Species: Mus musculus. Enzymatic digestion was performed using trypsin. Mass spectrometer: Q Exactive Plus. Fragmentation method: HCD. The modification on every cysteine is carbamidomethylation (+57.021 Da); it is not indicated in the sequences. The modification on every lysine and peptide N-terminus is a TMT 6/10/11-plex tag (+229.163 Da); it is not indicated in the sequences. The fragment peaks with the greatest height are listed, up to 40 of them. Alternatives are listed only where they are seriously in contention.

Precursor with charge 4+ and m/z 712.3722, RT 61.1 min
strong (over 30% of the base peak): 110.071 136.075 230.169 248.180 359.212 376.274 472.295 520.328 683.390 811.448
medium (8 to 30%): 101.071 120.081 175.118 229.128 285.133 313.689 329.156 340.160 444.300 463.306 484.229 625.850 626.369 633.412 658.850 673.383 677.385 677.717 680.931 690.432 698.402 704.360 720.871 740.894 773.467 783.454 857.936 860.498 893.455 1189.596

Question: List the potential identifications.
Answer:
1. EIPGGQYTNLHFQAHSM(ox)GLGSK - 98%

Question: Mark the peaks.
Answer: 101.071 immonium Q; 110.071 immonium H; 120.081 immonium F; 136.075 immonium Y; 230.169 whole tag; 285.133 int. HF; 340.160 int. PGGQ; 359.212 b1; 376.274 y1; 444.300 a2; 463.306 y2; 472.295 b2; 484.229 int. HFQA; 520.328 y3; 626.369 b4; 633.412 y4; 683.390 b5; 690.432 y5; 704.360 y11^2; 773.467 y6-64; 783.454 a6; 811.448 b6; 857.936 b13^2; 860.498 y7-64; 893.455 b14^2; 1189.596 b9

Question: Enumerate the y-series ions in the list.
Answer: y1, y2, y3, y4, y5 and y11.